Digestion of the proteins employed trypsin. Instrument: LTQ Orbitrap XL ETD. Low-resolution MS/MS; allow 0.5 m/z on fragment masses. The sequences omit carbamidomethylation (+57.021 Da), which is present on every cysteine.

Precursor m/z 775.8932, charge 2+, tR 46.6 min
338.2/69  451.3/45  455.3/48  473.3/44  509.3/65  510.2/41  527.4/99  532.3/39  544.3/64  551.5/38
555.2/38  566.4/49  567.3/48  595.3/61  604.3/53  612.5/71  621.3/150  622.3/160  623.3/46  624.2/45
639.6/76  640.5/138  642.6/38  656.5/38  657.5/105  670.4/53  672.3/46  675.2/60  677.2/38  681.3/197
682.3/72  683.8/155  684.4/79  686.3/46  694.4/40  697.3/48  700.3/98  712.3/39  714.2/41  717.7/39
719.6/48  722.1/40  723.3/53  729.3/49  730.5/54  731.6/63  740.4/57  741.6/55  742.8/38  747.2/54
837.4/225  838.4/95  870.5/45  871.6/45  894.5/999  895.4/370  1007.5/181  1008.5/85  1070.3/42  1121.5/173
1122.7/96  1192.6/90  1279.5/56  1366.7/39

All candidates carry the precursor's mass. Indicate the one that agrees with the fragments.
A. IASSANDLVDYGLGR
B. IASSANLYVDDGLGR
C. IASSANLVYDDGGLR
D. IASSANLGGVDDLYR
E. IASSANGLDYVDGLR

D; IASSANLGGVDDLYR.

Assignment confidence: very strong
Peak identities:
  894.5 y8
  895.4 y8 isotope
  837.4 y7
  681.3 y5
  1007.5 y9
  1121.5 y10
  683.8 y13 2+
  640.5 y12 2+
  657.5 b7
  527.4 b6-NH3
  1122.7 y10 isotope
  838.4 y7 isotope
  1192.6 y11
  1008.5 y9 isotope
  682.3 y5 isotope
  338.2 y2
  544.3 b6
  566.4 y4
  697.3 b8-NH3
  451.3 y3
  870.5 b10
  714.2 b8
  1366.7 y13